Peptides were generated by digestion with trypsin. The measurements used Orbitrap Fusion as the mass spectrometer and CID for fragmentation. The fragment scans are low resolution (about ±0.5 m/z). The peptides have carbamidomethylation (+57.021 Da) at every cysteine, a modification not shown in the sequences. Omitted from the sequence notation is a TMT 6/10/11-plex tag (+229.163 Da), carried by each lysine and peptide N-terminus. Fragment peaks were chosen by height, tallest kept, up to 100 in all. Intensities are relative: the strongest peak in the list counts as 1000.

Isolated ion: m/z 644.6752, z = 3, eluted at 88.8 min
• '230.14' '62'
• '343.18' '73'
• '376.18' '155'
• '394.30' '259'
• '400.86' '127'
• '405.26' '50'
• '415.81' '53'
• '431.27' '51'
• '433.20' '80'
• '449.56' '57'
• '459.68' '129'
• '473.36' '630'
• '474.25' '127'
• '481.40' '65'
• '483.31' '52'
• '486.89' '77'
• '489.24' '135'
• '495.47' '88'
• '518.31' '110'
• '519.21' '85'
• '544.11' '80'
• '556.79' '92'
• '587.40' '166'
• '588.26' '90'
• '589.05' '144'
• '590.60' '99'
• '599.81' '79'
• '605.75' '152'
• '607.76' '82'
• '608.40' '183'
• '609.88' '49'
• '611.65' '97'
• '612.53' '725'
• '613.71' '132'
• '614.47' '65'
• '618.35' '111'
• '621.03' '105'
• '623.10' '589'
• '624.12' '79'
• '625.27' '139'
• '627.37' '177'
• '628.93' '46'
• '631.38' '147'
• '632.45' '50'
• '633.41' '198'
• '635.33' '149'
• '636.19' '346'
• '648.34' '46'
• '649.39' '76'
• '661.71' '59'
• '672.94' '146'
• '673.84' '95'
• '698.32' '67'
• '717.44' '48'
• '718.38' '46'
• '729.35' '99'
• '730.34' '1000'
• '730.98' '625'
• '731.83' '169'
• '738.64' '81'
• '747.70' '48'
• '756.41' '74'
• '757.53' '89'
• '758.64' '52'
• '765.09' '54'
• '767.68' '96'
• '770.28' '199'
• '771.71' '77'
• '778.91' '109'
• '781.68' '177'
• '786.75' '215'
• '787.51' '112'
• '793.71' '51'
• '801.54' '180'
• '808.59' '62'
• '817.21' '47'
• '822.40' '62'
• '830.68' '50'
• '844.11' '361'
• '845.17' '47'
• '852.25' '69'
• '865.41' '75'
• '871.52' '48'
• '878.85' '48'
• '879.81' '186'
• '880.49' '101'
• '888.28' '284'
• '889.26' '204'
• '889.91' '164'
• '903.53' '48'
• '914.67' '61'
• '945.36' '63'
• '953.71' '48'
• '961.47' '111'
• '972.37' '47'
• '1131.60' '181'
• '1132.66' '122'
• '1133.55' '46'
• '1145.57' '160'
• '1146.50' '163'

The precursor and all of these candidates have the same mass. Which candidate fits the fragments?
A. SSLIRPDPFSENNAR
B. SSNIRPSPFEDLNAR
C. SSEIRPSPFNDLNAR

Choice B (SSNIRPSPFEDLNAR). For the b and y ions, the match counts are 8 for A, 19 for B and 9 for C.

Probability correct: 99%
Peak assignments: 730.34 (b11++), 473.36 (y4), 844.11 (b13++), 394.30 (b5++), 879.81 (b14++), 608.40 (b9++), 1145.57 (y10), 376.18 (a2), 631.38 (b4), 672.94 (b10++), 474.25 (y4 isotope), 961.47 (y8), 518.31 (b3), 433.20 (y7++), 343.18 (y3-NH3), 481.40 (y8++), 808.59 (y14++), 765.09 (y13++), 632.45 (b4 isotope), 717.44 (y6)